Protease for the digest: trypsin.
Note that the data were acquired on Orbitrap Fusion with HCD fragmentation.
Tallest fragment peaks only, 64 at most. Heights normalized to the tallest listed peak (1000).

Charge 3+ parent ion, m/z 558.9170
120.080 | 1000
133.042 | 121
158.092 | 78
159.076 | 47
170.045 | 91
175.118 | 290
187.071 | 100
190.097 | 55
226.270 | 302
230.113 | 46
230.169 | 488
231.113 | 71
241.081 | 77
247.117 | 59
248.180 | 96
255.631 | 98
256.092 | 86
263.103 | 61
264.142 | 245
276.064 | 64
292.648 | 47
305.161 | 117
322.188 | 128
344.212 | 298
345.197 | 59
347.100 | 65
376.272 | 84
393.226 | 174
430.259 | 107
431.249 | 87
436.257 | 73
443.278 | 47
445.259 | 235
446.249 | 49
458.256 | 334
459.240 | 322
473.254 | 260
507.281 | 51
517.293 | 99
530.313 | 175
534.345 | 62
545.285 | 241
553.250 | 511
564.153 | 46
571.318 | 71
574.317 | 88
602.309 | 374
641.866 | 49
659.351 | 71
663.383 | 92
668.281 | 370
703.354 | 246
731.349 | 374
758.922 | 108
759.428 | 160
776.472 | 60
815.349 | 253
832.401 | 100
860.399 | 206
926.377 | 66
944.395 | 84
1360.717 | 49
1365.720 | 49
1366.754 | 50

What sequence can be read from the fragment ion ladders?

A neutral mass of 1673.729 Da follows from the precursor at m/z 558.9170 with charge 3+.

From a start of water plus a proton (19.018), the y ions read from the C-terminal end:
y1 175.118: +156.100 = R
y2 322.188: +147.070 = F
y3 393.226: +71.038 = A
y4 553.250: +160.024 = C(+57.02)
y5 668.281: +115.031 = D
y6 815.349: +147.068 = F
y7 944.395: +129.046 = E
Gap from the last y ion to MH+: 730.34 = a gap of unknown composition

Take a proton (1.007) as the start and read the b series from the N-terminus:
b1 344.212: +343.205 = N with the terminal +229.16
b2 458.256: +114.044 = N
b3 545.285: +87.029 = S
b4 602.309: +57.024 = G
b5 731.349: +129.040 = E
b6 860.399: +129.050 = E

Peptide matched to the spectrum: [TMT6plex]-NNSGEEFDC[Carbamidomethyl]AFR, computed mass 1673.731 Da.

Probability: 99%
Fragment ions:
120.080 imm. F
133.042 imm. C(cam)
158.092 y1-17
159.076 int. GE-28
175.118 y1
187.071 int. GE
230.169 cleaved tag
263.103 int. FD
276.064 int. DC[Carbamidomethyl]
305.161 y2-17
322.188 y2
344.212 b1
347.100 int. DC[Carbamidomethyl]A
393.226 y3
430.259 a2
458.256 b2
517.293 a3
545.285 b3
553.250 y4
574.317 a4
602.309 b4
668.281 y5
703.354 a5
731.349 b5
815.349 y6
832.401 a6
860.399 b6
926.377 y7-18
944.395 y7